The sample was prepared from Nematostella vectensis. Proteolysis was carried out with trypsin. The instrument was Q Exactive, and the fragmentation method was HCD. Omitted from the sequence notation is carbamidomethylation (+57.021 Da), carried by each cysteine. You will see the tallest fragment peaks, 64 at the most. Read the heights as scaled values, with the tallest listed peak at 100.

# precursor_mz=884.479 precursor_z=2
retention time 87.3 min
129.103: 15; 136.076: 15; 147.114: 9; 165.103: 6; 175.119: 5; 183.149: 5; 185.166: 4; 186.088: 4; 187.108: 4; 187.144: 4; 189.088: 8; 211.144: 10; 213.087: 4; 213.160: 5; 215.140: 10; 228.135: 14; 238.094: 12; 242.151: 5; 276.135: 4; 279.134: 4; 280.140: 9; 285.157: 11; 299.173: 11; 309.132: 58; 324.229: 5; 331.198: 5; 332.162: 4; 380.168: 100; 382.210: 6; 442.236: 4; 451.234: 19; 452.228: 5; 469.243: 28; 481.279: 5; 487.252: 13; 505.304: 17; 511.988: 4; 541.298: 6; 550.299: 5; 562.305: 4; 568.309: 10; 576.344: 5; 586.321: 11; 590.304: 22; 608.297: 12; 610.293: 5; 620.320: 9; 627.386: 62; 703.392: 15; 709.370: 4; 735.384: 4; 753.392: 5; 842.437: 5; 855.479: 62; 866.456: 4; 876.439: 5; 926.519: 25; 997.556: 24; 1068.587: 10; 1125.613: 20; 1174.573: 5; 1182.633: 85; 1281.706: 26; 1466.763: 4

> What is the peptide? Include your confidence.
STLGGAVGGAAAPMPGNIVK
Conf.: almost certain

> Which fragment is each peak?
y13 1182.633
y6 627.386
y8 855.479
b6-H2O 469.243
y14 1281.706
y9 926.519
y10 997.556
y12 1125.613
y1-H2O 129.103
internal-NI 228.135
b6 487.252
internal-LGGA 299.173
internal-GNI 285.157
b7 586.321
internal-TL 215.140
b7-H2O 568.309
y11 1068.587
y1 147.114
b2 189.088
internal-PGNI 382.210
internal-IV 213.160
internal-PGNIV 481.279
b10-H2O 753.392
b11 842.437
internal-GGA 186.088
internal-IV-CO 185.166
internal-TL-CO 187.144

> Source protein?
Methylcrotonoyl-CoA carboxylase subunit alpha, mitochondrial (NEMVEDRAFT_v1g162924, A7RUP0), residues 625 to 644; number of other genes with the same peptide: 1.

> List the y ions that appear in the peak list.
y1, y6, y8, y9, y10, y11, y12, y13 and y14.

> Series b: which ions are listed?
b2, b6, b7 and b11.

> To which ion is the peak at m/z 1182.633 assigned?
m/z 1182.633 is assigned as y13, that is, the last 13 residues (GGAAAPMPGNIVK), charge 1+.